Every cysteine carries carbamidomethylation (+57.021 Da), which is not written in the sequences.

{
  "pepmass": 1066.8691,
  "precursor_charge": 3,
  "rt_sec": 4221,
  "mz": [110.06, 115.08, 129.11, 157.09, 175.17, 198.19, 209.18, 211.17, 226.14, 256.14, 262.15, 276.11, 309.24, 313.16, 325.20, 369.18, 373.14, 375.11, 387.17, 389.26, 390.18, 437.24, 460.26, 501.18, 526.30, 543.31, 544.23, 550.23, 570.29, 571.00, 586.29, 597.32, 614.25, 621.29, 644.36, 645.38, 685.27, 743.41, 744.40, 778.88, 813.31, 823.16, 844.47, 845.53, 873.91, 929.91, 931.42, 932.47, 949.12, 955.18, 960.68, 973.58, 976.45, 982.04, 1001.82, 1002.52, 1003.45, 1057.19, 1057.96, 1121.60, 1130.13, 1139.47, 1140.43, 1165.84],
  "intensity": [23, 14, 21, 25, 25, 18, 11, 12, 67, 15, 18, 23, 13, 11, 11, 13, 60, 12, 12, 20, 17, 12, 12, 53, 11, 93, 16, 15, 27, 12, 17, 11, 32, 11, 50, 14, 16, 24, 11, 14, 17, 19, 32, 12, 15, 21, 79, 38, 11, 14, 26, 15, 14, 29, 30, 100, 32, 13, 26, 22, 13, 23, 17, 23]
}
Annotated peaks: 175.17 y1, 262.15 y2, 375.11 y3, 543.31 y5, 644.36 y6, 743.41 y7, 844.47 y8, 931.42 y9, 1002.52 y10, 1139.47 y11, 570.29 y11 2+, 823.16 y15 2+, 873.91 y16 2+, 929.91 y17 2+, 973.58 y18 2+, 1130.13 y21 2+, 1165.84 y22 2+, 157.09 b2, 256.14 b3, 813.31 b16 2+, 526.30 y5-NH3, 1057.19 y20-H2O 2+, 129.11 a2, 325.20 a4, 110.06 imm(H), 544.23 y5 iso1, 645.38 y6 iso1, 744.40 y7 iso1, 845.53 y8 iso1, 932.47 y9 iso1, 1003.45 y10 iso1, 1140.43 y11 iso1
Rank 1: GVVPQM(ox)QLAQQGSLTAW(diox)SEHASTVTPALSR (prob. 85%)
Calculated monoisotopic mass: 3197.5775 Da
Share of listed intensity explained: 56%
Bond coverage: 19 of 29
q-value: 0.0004
Order taken from the database: G1-V2, P4-L8, Q10-G12, W17-E19, P26-A27

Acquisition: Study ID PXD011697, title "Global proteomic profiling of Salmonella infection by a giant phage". The sample derives from Salmonella phage SPN3US. Conditions of this sample: material: cells; medium: M9CA medium with glucose. Digestion was done with trypsin. Note that the instrument was Orbitrap Fusion Lumos. Fragments were measured at unit resolution, so match them within 0.5 m/z.